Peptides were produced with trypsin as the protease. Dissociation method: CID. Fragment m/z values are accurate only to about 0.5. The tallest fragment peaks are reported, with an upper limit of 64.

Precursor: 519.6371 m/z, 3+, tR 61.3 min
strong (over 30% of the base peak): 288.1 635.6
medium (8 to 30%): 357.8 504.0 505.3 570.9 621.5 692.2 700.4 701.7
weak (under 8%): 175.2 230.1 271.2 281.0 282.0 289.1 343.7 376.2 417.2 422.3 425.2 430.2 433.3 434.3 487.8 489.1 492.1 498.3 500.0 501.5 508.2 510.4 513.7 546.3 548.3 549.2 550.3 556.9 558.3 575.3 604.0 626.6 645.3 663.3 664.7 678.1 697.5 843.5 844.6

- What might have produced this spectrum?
  [+229.1629]-LSQRPTVEELR [very strong]

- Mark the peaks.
  175.2 [y1] | 288.1 [y2] | 417.2 [y3] | 546.3 [y4] | 645.3 [y5] | 843.5 [y7] | 430.2 [b2] | 357.8 [b4 2+] | 570.9 [b8 2+] | 635.6 [b9 2+] | 692.2 [b10 2+] | 271.2 [y2-NH3] | 844.6 [y7 isotope]